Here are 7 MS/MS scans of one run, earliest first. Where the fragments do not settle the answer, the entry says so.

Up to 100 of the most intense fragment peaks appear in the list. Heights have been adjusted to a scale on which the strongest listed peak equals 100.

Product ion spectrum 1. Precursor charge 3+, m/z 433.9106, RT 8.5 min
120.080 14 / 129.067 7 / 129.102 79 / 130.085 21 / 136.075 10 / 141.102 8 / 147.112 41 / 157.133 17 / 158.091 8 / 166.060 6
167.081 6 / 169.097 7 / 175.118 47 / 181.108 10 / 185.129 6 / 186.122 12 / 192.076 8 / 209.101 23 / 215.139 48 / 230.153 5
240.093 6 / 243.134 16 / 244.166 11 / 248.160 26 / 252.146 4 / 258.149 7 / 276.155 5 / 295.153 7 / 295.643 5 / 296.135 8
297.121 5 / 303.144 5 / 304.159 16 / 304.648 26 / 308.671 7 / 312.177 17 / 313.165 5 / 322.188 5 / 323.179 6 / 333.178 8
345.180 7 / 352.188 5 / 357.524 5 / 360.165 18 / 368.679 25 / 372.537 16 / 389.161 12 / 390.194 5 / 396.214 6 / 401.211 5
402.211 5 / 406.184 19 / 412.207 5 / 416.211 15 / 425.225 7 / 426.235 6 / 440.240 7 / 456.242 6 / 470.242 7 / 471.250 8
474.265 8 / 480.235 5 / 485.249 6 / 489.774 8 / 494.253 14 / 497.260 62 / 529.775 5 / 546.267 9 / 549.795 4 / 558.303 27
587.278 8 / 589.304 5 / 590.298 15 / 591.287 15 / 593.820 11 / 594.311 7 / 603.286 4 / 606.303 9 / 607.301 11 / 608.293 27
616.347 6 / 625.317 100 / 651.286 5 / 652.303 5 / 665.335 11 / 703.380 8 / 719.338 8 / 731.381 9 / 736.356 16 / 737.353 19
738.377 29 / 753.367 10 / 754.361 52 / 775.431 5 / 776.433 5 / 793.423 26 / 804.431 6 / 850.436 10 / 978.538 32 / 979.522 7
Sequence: LAHK(cam)YRPETK
P(correct): 0.75
Other candidates: -
Peak assignments:
129.102  y1-H2O
130.085  y1-NH3
136.075  immonium Y
147.112  y1
157.133  a2
185.129  b2
230.153  y2-H2O
248.160  y2
322.188  b3
372.537  y8+++
396.214  y9+++
456.242  y4-H2O
489.774  y7++
549.795  y8-NH3++
558.303  y8++
593.820  y9++
793.423  y6
978.538  y7

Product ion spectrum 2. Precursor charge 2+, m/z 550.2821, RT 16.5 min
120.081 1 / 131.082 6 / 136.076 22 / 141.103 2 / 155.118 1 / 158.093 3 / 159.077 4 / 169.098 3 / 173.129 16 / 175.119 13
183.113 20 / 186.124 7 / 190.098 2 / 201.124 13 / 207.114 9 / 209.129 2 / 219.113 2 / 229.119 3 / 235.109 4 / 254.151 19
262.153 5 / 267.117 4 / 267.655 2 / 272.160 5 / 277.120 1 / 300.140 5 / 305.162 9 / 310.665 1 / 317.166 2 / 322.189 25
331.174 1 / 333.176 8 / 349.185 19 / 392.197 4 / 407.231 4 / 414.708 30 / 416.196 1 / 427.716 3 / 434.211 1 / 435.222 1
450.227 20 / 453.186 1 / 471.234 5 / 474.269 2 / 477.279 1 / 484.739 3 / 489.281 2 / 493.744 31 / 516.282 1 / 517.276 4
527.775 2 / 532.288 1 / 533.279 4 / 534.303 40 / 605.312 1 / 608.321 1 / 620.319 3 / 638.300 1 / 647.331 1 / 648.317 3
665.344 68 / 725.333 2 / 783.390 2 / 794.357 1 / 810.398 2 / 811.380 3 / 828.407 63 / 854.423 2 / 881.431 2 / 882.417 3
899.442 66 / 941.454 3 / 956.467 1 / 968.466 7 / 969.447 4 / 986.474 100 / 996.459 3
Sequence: ISAYMK(cam)SSR
P(correct): 0.75
Other candidates: -
Peak assignments:
131.082  SA-CO internal
136.076  immonium Y
158.093  y1-NH3
159.077  SA internal
173.129  a2
175.119  y1
183.113  b2-H2O
201.124  b2
207.114  AY-CO internal
235.109  AY internal
254.151  b3-H2O
262.153  y2
267.655  y4++
272.160  b3
317.166  MK(cam) internal
331.174  y3-H2O
333.176  y5++
349.185  y3
407.231  a4
414.708  y6++
435.222  b4
450.227  y7++
453.186  SAYM internal
484.739  y8-H2O++
493.744  y8++
517.276  y4-NH3
534.303  y4
647.331  y5-H2O
648.317  y5-NH3
665.344  y5
810.398  y6-H2O
811.380  y6-NH3
828.407  y6
881.431  y7-H2O
882.417  y7-NH3
899.442  y7
968.466  y8-H2O
969.447  y8-NH3
986.474  y8

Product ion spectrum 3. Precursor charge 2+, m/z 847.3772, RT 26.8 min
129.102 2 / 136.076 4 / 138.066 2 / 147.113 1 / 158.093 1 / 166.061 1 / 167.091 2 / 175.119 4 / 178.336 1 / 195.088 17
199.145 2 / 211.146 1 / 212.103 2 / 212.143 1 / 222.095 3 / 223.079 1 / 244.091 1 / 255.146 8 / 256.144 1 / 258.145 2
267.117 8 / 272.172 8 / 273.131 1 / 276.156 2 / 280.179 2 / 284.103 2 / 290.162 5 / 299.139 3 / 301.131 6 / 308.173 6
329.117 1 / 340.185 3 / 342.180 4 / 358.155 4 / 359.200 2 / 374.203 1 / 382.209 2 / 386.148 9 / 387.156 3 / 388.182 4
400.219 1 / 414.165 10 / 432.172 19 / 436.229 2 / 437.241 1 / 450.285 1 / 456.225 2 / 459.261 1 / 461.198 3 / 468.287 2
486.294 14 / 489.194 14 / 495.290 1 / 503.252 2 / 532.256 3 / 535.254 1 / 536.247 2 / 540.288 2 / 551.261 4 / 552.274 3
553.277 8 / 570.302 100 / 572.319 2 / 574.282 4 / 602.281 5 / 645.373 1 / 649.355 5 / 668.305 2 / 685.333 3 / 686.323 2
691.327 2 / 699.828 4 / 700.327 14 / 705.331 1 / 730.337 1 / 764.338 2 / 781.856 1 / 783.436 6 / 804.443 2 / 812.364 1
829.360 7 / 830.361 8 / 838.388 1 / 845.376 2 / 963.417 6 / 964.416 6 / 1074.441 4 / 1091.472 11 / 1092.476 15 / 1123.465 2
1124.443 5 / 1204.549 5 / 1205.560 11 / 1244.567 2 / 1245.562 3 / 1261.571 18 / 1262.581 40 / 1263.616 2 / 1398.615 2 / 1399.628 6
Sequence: MYHGIQDYDPNSPR picked at isotope +1
P(correct): 0.98
Other candidates: -
Peak assignments:
136.076  immonium Y
158.093  y1-NH3
167.091  HG-CO internal
175.119  y1
195.088  HG internal
212.103  PN internal
255.146  y2-NH3
267.117  a2
272.172  y2
301.131  YH internal
308.173  HGI internal
342.180  y3-NH3
358.155  YHG internal
359.200  y3
414.165  b3-H2O
432.172  b3
436.229  HGIQ internal
456.225  y4-NH3
461.198  a4
489.194  b4
553.277  y5-NH3
570.302  y5
574.282  a5
602.281  b5
668.305  y6-NH3
685.333  y6
699.828  y12++
700.327  y12++ 13C
730.337  b6
845.376  b7
963.417  y8
964.416  y8 13C
1074.441  y9-NH3
1091.472  y9
1092.476  y9 13C
1123.465  b9
1204.549  y10
1205.560  y10 13C
1244.567  y11-NH3
1245.562  y11-NH3 13C
1261.571  y11
1262.581  y11 13C
1398.615  y12
1399.628  y12 13C

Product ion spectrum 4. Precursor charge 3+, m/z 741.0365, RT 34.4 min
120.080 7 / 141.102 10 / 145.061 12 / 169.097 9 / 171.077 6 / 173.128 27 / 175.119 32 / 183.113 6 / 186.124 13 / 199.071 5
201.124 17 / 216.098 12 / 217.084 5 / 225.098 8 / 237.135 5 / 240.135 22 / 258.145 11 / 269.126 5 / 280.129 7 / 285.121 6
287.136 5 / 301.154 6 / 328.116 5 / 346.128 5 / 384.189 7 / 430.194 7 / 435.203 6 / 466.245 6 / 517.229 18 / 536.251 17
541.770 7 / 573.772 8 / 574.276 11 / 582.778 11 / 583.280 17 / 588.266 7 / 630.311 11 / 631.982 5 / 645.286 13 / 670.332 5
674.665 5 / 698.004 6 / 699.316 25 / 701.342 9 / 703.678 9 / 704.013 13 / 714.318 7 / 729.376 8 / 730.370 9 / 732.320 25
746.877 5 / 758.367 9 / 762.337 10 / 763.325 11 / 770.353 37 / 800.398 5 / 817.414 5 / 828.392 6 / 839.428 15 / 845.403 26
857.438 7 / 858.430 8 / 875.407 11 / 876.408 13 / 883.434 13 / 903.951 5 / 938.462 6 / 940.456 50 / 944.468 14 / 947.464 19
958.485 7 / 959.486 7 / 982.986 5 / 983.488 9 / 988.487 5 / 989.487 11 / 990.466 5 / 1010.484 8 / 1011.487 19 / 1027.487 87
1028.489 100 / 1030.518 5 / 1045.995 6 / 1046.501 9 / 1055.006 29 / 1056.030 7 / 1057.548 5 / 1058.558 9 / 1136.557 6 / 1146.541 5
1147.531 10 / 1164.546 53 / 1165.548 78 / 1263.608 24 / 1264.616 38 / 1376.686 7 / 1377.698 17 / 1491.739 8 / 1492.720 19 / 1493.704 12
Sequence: ISGASEK(cam)DIVHSGLAYTMER
P(correct): 0.70
Other candidates: -
Peak assignments:
145.061  SG internal
173.128  a2
175.119  y1
183.113  b2-H2O
199.071  SE-H2O internal
201.124  b2
216.098  SGA internal
217.084  SE internal
225.098  HS internal
237.135  VH internal
240.135  b3-H2O
258.145  b3
287.136  y2-NH3
301.154  K(cam)D internal
430.194  EK(cam)D internal
435.203  y3
517.229  SEK(cam)D internal
536.251  y4
573.772  y10-H2O++
574.276  y10-H2O++ 13C
582.778  y10++
699.316  y5
730.370  b7
770.353  y6
845.403  b8
883.434  y7
938.462  y16-NH3++
940.456  y8
958.485  b9
959.486  b18++
1027.487  y9
1028.489  y9 13C
1045.995  y19-NH3++
1046.501  y19-NH3++ 13C
1057.548  b10
1146.541  y10-H2O
1147.531  y10-NH3
1164.546  y10
1263.608  y11
1264.616  b12-NH3
1376.686  y12
1491.739  y13

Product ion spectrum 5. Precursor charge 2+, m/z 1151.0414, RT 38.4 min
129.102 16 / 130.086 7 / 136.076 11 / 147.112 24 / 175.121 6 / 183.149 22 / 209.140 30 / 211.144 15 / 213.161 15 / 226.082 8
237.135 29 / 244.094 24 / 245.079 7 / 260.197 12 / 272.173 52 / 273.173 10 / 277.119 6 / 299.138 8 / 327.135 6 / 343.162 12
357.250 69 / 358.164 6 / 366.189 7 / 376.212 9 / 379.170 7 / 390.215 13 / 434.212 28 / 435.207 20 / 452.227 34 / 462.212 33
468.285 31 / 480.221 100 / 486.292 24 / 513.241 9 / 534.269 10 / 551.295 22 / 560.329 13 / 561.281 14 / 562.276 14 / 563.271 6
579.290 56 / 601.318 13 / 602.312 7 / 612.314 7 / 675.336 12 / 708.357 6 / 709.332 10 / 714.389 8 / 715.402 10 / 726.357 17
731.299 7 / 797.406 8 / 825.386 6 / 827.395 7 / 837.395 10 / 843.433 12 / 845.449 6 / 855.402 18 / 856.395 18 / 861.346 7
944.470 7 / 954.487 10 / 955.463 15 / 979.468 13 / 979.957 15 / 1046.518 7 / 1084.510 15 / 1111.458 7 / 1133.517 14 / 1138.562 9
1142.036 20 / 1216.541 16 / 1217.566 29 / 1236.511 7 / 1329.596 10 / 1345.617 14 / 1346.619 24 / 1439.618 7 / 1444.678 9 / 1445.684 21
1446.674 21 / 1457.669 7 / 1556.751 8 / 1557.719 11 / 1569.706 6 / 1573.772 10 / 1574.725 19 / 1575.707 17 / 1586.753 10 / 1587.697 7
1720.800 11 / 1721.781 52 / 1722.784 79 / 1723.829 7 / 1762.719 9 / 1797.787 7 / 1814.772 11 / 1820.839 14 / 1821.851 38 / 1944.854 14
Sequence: ENVHVFEVEGN(deam)SDELDEPIK picked at isotope +1
P(correct): 0.90
Other candidates: -
Peak assignments:
129.102  y1-H2O
130.086  y1-NH3
147.112  y1
183.149  PI-CO internal
209.140  VH-CO internal
211.144  PI internal
226.082  b2-H2O
237.135  VH internal
244.094  b2
245.079  DE internal
260.197  y2
277.119  FE internal
343.162  b3
357.250  y3
358.164  EVE internal
452.227  a4
462.212  b4-H2O
468.285  y4-H2O
480.221  b4
486.292  y4
551.295  a5
561.281  b5-H2O
579.290  b5
601.318  y5
708.357  b6-H2O
709.332  b6-NH3
726.357  b6
837.395  b7-H2O
843.433  y7
855.402  b7
954.487  b8
979.468  y17++
1142.036  p-NH3++
1217.566  y11
1346.619  y12
1439.618  b13-H2O
1445.684  y13
1574.725  y14
1721.781  y15
1722.784  y15 13C
1814.772  b16
1820.839  y16
1821.851  y16 13C

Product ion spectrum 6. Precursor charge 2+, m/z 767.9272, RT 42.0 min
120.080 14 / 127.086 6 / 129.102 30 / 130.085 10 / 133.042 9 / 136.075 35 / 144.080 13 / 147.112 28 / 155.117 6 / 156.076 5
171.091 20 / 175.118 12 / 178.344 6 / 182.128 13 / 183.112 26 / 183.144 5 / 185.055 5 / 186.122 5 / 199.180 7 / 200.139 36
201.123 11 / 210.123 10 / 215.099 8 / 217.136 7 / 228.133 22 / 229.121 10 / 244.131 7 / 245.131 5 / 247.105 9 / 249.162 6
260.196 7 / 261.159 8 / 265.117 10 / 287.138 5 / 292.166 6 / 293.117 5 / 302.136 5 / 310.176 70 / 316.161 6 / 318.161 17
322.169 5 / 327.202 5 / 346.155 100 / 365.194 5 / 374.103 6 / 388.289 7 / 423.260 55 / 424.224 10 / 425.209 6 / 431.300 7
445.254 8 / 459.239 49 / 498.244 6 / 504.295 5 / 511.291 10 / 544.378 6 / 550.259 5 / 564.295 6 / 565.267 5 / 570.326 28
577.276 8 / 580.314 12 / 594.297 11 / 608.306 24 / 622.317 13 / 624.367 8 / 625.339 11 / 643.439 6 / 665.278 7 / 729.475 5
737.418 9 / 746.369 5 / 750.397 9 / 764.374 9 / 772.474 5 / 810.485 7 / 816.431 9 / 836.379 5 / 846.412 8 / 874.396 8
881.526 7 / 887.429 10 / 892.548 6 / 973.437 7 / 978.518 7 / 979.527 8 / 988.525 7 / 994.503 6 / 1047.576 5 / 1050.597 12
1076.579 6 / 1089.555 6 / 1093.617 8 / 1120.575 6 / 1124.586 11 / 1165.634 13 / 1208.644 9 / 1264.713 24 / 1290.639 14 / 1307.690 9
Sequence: QVVDSAYEVIK(carb)LK
P(correct): 0.90
Other candidates: -
Peak assignments:
129.102  y1-H2O
130.085  y1-NH3
136.075  immonium Y
147.112  y1
200.139  a2
210.123  b2-H2O
228.133  b2
260.196  y2
310.176  b3-NH3
327.202  b3
431.300  y3
544.378  y4
643.439  y5
874.396  b8-H2O
1076.579  y9-NH3
1093.617  y9
1208.644  y10

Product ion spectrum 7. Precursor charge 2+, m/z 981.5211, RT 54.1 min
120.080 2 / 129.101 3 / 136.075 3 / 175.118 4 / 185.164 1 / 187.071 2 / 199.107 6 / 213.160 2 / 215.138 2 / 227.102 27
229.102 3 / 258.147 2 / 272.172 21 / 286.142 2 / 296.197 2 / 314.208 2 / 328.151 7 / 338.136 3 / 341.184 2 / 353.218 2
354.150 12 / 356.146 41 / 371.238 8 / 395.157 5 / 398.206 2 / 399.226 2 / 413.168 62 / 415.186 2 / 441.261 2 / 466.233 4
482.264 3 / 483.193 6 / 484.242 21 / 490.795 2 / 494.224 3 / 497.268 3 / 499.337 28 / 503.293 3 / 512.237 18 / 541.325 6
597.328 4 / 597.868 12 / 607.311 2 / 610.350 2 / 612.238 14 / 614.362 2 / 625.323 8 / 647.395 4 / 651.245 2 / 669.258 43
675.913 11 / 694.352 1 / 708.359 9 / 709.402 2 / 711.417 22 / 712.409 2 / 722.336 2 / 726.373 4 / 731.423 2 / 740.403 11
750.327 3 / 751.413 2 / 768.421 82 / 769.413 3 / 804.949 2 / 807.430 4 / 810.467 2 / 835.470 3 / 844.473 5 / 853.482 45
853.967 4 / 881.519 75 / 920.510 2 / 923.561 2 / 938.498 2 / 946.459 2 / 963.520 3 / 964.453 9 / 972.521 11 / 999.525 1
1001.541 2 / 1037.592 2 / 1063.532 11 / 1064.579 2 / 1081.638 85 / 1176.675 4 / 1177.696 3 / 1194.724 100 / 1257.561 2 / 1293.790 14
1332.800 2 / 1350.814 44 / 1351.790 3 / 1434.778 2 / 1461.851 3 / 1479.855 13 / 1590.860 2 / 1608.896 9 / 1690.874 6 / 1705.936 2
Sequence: C(pyrocam)IPEEGVLTVLGPDKVPR
P(correct): 0.75
Other candidates: -
Peak assignments:
175.118  y1
185.164  VL-CO internal
187.071  EG internal
199.107  PE-CO internal
213.160  VL internal
215.138  LT internal
227.102  PE internal
229.102  a2
272.172  y2
286.142  EGV internal
296.197  VLT-H2O internal
314.208  VLT internal
338.136  PEE-H2O internal
341.184  PDK internal
354.150  b3
356.146  PEE internal
371.238  y3
398.206  GPDK internal
399.226  EGVL internal
413.168  PEEG internal
415.186  EEGV internal
483.193  b4
490.795  y9++
499.337  y4
512.237  PEEGV internal
541.325  y10++
597.328  y5-NH3
597.868  y11++
612.238  b5
614.362  y5
625.323  PEEGVL internal
647.395  y12++
651.245  b6-H2O
669.258  b6
675.913  y13++
711.417  y6
731.423  y14-H2O++
750.327  b7-H2O
751.413  y7-NH3
804.949  y15++
844.473  y16-H2O++
853.482  y16++
881.519  y8
964.453  b9-H2O
972.521  p-H2O++
1063.532  b10-H2O
1081.638  y10
1177.696  y11-NH3
1194.724  y11
1293.790  y12
1332.800  y13-H2O
1350.814  y13
1461.851  y14-H2O
1479.855  y14
1590.860  y15-H2O
1608.896  y15
1690.874  b16
1705.936  y16

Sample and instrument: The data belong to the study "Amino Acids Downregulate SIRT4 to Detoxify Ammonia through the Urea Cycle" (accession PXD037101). Source organism: Mus musculus. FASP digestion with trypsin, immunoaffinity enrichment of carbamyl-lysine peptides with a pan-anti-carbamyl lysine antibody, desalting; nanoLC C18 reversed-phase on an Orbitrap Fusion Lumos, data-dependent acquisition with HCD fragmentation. The sample: material: liver; extract: carbamyl-lysine peptide immunoenrichment. Peptides were produced with trypsin as the protease. Fragmentation: HCD; instrument: Orbitrap Fusion Lumos.